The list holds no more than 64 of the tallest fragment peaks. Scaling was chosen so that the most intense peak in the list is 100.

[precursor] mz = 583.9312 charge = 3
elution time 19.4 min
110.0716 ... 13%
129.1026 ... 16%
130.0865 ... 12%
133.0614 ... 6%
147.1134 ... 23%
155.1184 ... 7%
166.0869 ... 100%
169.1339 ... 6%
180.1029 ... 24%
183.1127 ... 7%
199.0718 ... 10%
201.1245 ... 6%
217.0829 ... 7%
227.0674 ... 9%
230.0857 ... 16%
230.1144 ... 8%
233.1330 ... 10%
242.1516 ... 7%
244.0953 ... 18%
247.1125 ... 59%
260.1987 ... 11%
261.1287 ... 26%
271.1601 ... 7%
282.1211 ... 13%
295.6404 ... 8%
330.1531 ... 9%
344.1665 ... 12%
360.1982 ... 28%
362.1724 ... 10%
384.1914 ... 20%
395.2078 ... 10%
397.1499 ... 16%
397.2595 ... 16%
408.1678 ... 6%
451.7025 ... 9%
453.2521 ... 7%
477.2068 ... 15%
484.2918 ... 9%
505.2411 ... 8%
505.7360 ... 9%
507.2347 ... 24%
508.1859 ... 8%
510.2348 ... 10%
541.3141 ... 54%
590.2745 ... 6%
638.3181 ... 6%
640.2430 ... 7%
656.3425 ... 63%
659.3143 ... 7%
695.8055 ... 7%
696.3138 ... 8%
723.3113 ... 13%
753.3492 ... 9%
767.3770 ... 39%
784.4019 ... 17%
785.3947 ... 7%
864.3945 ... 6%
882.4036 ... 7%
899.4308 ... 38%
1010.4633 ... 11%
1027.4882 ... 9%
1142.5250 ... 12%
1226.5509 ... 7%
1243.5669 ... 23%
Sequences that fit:
- VM(ox)IM(ox)TDQDQDGSHIK	very strong
Formula: C70H116N20O28S2 | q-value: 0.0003 | Order not shown by the fragments: V1-M2
Fragment assignments:
656.3425  y6
247.1125  b2
541.3141  y5
767.3770  y7-NH3
899.4308  y8
360.1982  b3
261.1287  internal M(ox)I
507.2347  b4
147.1134  y1
1243.5669  y11
384.1914  y7-NH3++
244.0953  internal DQ
784.4019  y7
397.1499  internal DGSH
397.2595  y3
129.1026  y1-H2O
477.2068  internal IM(ox)TD
110.0716  H immonium
282.1211  internal GSH
723.3113  b6
130.0865  y1-NH3
1142.5250  y10
1010.4633  y9-NH3
260.1987  y2
395.2078  internal GSHI
199.0718  internal TD-H2O
233.1330  internal M(ox)I-CO
505.7360  y9-NH3++
484.2918  y4
1027.4882  y9
505.2411  y9-H2O++
659.3143  b6-CH4SO
695.8055  y12++
183.1127  b2-CH4SO
271.1601  y5++
882.4036  y8-NH3
217.0829  internal TD
408.1678  internal M(ox)IM(ox)
590.2745  b5-H2O

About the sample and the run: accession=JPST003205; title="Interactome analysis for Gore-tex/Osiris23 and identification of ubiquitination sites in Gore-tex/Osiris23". Sampled organism(s): Drosophila melanogaster. Sample details: strain: Schneider 2 (S2) cells; material: cultured cells; medium: Sf-900II serum-free medium. The protease here was trypsin.